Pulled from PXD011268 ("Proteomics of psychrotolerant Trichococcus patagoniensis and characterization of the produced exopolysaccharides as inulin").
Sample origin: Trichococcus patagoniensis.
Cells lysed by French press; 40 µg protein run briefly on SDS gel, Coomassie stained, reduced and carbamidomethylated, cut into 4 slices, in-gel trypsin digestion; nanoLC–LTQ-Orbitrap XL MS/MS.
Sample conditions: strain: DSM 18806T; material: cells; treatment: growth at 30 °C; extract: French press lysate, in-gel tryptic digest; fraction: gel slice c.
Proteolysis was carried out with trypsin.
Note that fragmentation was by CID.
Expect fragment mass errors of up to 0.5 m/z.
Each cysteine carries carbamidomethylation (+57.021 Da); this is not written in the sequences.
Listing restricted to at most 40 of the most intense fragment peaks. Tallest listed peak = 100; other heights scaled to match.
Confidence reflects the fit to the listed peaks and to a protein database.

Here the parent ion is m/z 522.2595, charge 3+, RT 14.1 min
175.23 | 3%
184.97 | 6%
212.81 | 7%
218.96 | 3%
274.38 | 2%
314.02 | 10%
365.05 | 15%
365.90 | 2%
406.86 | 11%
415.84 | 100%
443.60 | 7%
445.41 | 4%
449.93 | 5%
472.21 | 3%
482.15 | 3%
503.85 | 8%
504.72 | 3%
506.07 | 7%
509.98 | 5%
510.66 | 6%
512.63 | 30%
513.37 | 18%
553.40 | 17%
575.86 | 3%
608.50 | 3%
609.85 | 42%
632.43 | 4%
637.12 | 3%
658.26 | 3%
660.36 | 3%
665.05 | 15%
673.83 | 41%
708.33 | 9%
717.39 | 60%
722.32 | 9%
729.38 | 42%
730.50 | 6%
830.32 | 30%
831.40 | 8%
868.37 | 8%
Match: MSQLSETQKEEVR
Reliability: high, 99%
PTMs: none
Precursor error: +0.3 ppm
Bonds covered: 8 of 12
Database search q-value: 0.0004
Protein's organism: Trichococcus patagoniensis
Neutral mass: 1563.757 Da
Residues the ladder does not order: T7-Q8, K9-V12
Fragment assignments: 175.23 (y1+); 218.96 (b2+); 406.86 (y10+++); 445.41 (y7++); 509.98 (y8++); 553.40 (y9++); 609.85 (y10++); 658.26 (b6-H2O+); 660.36 (y5+); 665.05 (y11-H2O++); 673.83 (y11++); 708.33 (y12-H2O++); 717.39 (y12++)